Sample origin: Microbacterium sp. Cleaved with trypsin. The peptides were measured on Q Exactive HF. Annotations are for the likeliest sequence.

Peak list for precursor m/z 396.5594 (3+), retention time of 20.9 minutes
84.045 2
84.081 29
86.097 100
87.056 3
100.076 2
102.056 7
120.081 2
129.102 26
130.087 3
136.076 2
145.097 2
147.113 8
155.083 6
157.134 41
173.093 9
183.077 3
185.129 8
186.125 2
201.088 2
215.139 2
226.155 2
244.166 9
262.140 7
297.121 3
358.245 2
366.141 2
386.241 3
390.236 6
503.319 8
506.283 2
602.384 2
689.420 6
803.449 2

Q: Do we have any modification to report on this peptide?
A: None.

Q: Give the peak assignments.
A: {"147.113": "y1", "262.140": "y2", "390.236": "y3", "503.319": "y4", "602.384": "y5", "689.420": "y6", "185.129": "b2", "129.102": "y1-H2O", "130.087": "y1-NH3", "157.134": "a2", "173.093": "int. EA-CO", "183.077": "int. EA-H2O", "201.088": "int. EA", "84.045": "Imm-E-H2O", "84.081": "Imm-K-NH3", "86.097": "Imm-L/I", "87.056": "Imm-N", "102.056": "Imm-E"}

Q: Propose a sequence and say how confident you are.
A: ALEANSVLKDK - 0.99

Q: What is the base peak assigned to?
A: For m/z 86.097, the assignment is Imm-L/I: the immonium ion of leucine or isoleucine.

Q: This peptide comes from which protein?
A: Iron-siderophore ABC transporter substrate-binding protein (PWF71_01890, A0AAJ6APB2, Microbacterium maritypicum), residues 199 to 209; it is shared, with other genes numbering 2.

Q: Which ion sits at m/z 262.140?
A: m/z 262.140 corresponds to y2, i.e. the last 2 residues (DK), charge 1+.